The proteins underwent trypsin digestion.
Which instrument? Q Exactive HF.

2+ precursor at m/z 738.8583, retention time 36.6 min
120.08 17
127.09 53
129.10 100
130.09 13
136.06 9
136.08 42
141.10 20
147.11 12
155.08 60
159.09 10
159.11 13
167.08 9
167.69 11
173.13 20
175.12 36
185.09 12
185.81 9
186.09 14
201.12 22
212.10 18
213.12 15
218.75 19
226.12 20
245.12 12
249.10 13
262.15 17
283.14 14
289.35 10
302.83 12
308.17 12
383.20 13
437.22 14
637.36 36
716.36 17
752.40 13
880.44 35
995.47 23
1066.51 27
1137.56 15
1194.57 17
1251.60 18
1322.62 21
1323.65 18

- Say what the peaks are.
  a2 127.09 | immonium Y 136.08 | b2 155.08 | y1 175.12 | AGG internal 186.09 | b3 226.12 | y2-NH3 245.12 | y2 262.15 | b4 283.14 | y5 637.36 | y6 752.40 | y7 880.44 | y8 995.47 | y9 1066.51 | y10 1137.56 | y11 1194.57 | y12 1251.60 | y13 1322.62

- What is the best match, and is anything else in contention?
    GPAGGAADQDYIVSR (0.99)

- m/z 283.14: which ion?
  That's b4 at m/z 283.14, in other words the first 4 residues (GPAG), charge 1+.

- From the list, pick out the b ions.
  b2, b3 and b4.